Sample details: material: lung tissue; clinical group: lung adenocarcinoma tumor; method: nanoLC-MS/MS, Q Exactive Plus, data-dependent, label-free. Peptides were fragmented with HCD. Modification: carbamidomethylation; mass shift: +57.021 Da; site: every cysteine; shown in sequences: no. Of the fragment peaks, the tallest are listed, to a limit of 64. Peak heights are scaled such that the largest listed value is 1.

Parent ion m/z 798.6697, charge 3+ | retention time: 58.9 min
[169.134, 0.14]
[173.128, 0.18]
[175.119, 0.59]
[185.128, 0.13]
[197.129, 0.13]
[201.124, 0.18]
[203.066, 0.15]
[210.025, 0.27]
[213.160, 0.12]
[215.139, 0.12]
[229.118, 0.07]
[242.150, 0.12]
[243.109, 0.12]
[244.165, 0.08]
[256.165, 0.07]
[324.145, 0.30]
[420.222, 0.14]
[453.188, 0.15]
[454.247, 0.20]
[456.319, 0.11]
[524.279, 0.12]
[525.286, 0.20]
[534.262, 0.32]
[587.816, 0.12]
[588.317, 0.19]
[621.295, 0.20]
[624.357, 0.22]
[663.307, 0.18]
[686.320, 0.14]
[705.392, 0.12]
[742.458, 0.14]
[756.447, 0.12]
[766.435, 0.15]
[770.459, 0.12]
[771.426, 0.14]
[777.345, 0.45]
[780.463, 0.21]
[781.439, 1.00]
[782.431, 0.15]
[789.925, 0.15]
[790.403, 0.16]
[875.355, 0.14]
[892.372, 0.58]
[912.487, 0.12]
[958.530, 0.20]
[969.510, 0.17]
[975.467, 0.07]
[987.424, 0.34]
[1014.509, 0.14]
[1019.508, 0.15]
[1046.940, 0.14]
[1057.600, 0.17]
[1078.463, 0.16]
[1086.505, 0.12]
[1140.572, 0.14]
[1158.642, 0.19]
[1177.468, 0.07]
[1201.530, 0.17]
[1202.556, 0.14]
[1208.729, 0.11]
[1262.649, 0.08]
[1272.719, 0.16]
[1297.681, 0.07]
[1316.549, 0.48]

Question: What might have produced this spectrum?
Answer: SDVNNRWDVDDWDNENSSAR - almost certain, 99%

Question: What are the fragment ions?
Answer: 175.119 = y1, 420.222 = y4, 534.262 = y5, 663.307 = y6, 777.345 = y7, 892.372 = y8, 1078.463 = y9, 1046.940 = y17^2+, 203.066 = b2, 686.320 = b6, 987.424 = b8, 1086.505 = b9, 1201.530 = b10, 1316.549 = b11, 875.355 = y8-17

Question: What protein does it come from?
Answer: Spectrin beta chain, non-erythrocytic 1 (SPTBN1, Q01082), residues 19 to 38.